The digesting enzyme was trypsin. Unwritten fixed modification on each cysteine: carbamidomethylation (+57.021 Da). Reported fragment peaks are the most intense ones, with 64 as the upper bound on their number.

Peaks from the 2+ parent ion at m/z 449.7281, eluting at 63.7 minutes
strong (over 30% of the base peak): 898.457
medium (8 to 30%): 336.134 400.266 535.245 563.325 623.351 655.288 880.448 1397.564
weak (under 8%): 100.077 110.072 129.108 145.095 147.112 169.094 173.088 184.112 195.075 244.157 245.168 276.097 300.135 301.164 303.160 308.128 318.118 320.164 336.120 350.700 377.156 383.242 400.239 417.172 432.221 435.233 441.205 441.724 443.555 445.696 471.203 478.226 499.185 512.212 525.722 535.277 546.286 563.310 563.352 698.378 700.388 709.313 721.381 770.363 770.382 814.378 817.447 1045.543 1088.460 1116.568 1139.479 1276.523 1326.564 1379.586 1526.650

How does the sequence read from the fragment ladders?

The precursor, m/z 449.7281 with charge state 2+, has neutral mass 897.442 Da.

Take water plus a proton (19.018) as the start and read the y series from the C-terminus:
y1 147.112: +128.094 = K
y3 400.266: +253.154 = a gap that may be P + R (this step gives no order)
y4 563.325: +163.059 = Y
y5 700.388: +137.063 = H
MH+ exceeds the last y ion by 198.06, corresponding to a gap, left open

b fragments, read from the N-terminus, starting with one proton (1.007):
b(n) 336.134: +335.127 = a gap, left open
b(n) 499.185: +163.051 = Y
b(n) 655.288: +156.103 = R
End of the b ladder to MH+ - H2O: 225.15 = a gap that may be K + P (this step gives no order)

b 655.288 plus y 147.112 differs from the neutral mass plus two protons by 97.06 = P

Sequence with mass gaps: <198.06>HYRPK.

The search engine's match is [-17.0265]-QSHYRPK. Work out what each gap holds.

The gap of 198.06 is [-17.0265]-QS, calculated 198.064.
The whole peptide comes to 897.446 Da, against 897.442 measured.

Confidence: very strong
Fragment assignments:
imm H: 110.072
y1: 147.112
b3-H2O: 318.118
b3: 336.134
y5++: 350.700
y3-NH3: 383.242
y3: 400.266
b4: 499.185
y4: 563.325
b5: 655.288
y5: 700.388
y6-NH3: 770.382